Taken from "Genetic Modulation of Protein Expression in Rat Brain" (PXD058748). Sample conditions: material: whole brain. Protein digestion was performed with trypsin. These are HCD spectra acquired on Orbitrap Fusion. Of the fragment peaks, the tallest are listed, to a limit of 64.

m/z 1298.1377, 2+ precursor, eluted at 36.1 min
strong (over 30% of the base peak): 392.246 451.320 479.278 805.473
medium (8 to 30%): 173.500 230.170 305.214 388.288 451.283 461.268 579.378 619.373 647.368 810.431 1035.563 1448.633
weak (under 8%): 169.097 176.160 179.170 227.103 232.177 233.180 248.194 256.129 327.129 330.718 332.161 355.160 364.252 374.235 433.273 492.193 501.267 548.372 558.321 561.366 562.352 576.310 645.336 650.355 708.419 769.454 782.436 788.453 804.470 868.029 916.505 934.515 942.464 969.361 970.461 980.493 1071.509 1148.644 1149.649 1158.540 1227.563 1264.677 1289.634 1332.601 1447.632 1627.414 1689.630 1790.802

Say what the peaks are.
451.320: y1, 579.378: y2, 708.419: y3, 805.473: y4, 934.515: y5, 1035.563: y6, 1148.644: y7, 392.246: b1, 479.278: b2, 647.368: b4, 810.431: b5, 970.461: b6, 1071.509: b7, 1158.540: b8, 1332.601: b10, 1447.632: b11, 1790.802: b14, 561.366: y2-H2O, 562.352: y2-NH3, 788.453: y4-NH3, 916.505: y5-H2O, 461.268: b2-H2O, 558.321: b3-H2O, 1227.563: b9-H2O, 364.252: a1, 451.283: a2, 619.373: a4, 782.436: a5, 942.464: a6, 1289.634: precursor-NH3++, 169.097: internal PA, 227.103: internal EP, 256.129: internal SPA, 332.161: internal PAY, 355.160: internal PEQ, 492.193: internal PAYC[Carbamidomethyl], 305.214: whole tag

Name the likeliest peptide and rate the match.
[TMTpro]-SSPAYC[Carbamidomethyl]TSSSDITEPEQK[TMTpro]
Certainty: 99%

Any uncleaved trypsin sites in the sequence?
No missed sites.

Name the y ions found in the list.
y1, y2, y3, y4, y5, y6 and y7.

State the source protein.
Ras/Rap GTPase-activating protein SynGAP (Syngap1, Q9QUH6), residues 816 to 833.

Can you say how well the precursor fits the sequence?
m/z (calc) = 1298.1406; error = -2.3 ppm.